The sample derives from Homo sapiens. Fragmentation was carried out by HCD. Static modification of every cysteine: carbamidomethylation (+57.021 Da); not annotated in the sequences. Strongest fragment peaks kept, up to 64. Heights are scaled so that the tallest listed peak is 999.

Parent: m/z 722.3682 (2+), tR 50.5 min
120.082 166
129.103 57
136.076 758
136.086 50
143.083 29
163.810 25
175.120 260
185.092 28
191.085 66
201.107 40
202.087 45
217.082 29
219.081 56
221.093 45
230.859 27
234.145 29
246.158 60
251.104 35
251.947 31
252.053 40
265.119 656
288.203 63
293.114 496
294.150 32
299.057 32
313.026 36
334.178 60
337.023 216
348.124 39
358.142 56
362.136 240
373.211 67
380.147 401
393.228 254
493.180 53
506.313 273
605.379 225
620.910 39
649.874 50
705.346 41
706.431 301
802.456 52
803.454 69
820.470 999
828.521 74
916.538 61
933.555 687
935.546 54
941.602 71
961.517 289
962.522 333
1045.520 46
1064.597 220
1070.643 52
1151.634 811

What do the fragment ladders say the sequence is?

The neutral mass calculated from the precursor m/z 722.3682 and charge 2+ is 1442.722 Da.

y ions read from the C-terminal end; the starting point is water plus a proton (19.018):
y1 175.120: +156.102 = R
y2 246.158: +71.038 = A
y3 393.228: +147.070 = F
y4 506.313: +113.085 = L/I
y5 605.379: +99.066 = V
y6 706.431: +101.052 = T
y7 820.470: +114.039 = N
y8 933.555: +113.085 = L/I
y9 1064.597: +131.042 = M
y10 1151.634: +87.037 = S
The whole peptide (MH+) lies 292.10 above the last y ion, matching a gap that fits E + Y (order open)

b-ion ladder, read starting at the N-terminus, from a single proton (1.007):
b2 293.114: +292.107 = a gap that fits E + Y (order open)
b3 380.147: +87.033 = S

Reading, N- to C-terminus: <gap 292.107>SMLNTVLFAR (unresolved stretches are given as masses). L = Leu or Ile.

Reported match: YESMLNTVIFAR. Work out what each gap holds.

YE weighs 292.106, for the gap of 292.107.
Total: 1442.723 Da calculated, 1442.722 Da from the precursor.

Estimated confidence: firm
Matched peaks: y_1 175.120; y_2 246.158; y_3 393.228; y_4 506.313; y_5 605.379; y_6 706.431; y_7 820.470; y_8 933.555; y_9 1064.597; y_10 1151.634; b_2 293.114; b_3 380.147; y_7-H2O 802.456; y_7-NH3 803.454; y_8-NH3 916.538; b_3-H2O 362.136; b_4-H2O 493.180; a_2 265.119; internal SM-CO 191.085; internal ES 217.082; internal SM 219.081; internal ESM 348.124; immonium F 120.082; immonium Y 136.076